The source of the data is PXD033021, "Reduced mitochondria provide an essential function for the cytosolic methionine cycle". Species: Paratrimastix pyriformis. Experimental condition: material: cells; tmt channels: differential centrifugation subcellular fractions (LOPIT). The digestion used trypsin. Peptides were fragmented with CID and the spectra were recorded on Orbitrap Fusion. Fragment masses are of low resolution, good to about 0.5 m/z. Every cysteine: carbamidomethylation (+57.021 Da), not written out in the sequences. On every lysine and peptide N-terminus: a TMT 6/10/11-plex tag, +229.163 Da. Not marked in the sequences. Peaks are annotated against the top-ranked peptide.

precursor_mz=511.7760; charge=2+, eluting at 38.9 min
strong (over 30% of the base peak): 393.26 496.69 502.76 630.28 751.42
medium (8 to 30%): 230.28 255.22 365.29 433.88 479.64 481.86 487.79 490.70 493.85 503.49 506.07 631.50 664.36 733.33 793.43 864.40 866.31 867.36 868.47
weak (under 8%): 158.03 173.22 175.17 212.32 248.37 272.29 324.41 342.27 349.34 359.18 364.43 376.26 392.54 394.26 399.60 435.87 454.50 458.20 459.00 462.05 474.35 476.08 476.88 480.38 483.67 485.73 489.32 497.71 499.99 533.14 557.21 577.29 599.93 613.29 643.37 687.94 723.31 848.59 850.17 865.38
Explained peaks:
mz,ion
175.17,y1
272.29,y2
359.18,y3
630.28,y6
393.26,b1
577.29,b3
664.36,b4
751.42,b5
848.59,b6
255.22,y2-NH3
342.27,y3-NH3
613.29,y6-NH3
733.33,b5-H2O
365.29,a1
502.76,parent-H2O^2
394.26,b1 13C
Candidates, best first: {"YPSSSPR": 0.99}
Chemical formula: C42[13C]4H72N11[15N]O14 | Theoretical neutral mass: 1021.5395 Da | Protein's organism: Paratrimastix pyriformis | Precursor neutral mass: 1021.537 Da | Residues whose order the peaks leave open: P2-S3